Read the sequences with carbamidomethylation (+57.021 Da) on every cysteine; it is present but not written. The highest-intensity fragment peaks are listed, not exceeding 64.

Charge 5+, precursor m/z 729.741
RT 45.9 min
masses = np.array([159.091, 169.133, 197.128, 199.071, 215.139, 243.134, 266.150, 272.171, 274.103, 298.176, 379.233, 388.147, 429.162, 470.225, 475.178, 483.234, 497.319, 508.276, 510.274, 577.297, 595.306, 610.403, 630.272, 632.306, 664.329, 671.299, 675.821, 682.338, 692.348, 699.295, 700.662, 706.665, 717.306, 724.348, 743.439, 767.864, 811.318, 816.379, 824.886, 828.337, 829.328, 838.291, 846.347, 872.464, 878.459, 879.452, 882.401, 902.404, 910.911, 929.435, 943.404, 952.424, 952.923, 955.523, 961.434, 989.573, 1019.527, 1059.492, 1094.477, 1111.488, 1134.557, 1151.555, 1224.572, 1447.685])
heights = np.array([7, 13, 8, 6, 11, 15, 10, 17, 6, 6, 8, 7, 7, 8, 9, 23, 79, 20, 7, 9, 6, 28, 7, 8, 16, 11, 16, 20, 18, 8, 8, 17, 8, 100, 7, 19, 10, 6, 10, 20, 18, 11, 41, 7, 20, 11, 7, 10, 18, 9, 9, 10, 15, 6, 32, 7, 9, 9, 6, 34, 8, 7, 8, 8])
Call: LEGSENSEPPALESSPVTGDNSPSEDFM[+15.9949]DIPKPR
Est. probability: 0.99
Explained intensity: 82% | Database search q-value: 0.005 | Source protein: Transcription regulatory protein SNF2 (SNF2, P22082) | Position in protein: 1457-1490 | Observed mass: 3643.669 Da | Residues the ladder does not order: L1-E2, G3-N6, P10-A11, E13-S15, P16-V17, M28-D29, P31-K32, P33-R34
Matched peaks:
* 169.133 = internal-PV-CO
* 197.128 = internal-PV
* 215.139 = a2
* 243.134 = b2
* 266.150 = internal-PPA
* 272.171 = y2
* 274.103 = internal-EGS
* 298.176 = internal-PVT
* 379.233 = internal-PPAL
* 388.147 = internal-GSEN
* 429.162 = internal-PSED
* 470.225 = internal-PVTGD
* 483.234 = y12^3
* 497.319 = y4
* 508.276 = internal-PPALE
* 510.274 = y8^2
* 595.306 = internal-PPALES
* 610.403 = y5
* 630.272 = b6
* 632.306 = y10^2
* 675.821 = y11^2
* 692.348 = y12-CH4SO^2
* 699.295 = b7-H2O
* 706.665 = y19^3
* 717.306 = b7
* 724.348 = y12^2
* 767.864 = y13^2
* 816.379 = y14-NH3^2
* 824.886 = y14^2
* 828.337 = b8-H2O
* 829.328 = b8-NH3
* 846.347 = b8
* 872.464 = y7
* 882.401 = y15^2
* 902.404 = y16-NH3^2
* 910.911 = y16^2
* 929.435 = y17-CH4SO^2
* 943.404 = b9
* 952.424 = y17-H2O^2
* 952.923 = y17-NH3^2
* 961.434 = y17^2
* 1019.527 = y8
* 1059.492 = y19^2
* 1111.488 = b11
* 1134.557 = y9
* 1224.572 = b12
* 1447.685 = y12

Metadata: Biological source: Saccharomyces cerevisiae. Recorded for this sample: material: purified SWI/SNF complex bound to nucleosomes; treatment: BS3 crosslinking; dose: 115 uM BS3; time: 2 h crosslinking. Protein cleavage by trypsin. These are HCD spectra acquired on LTQ Orbitrap Elite.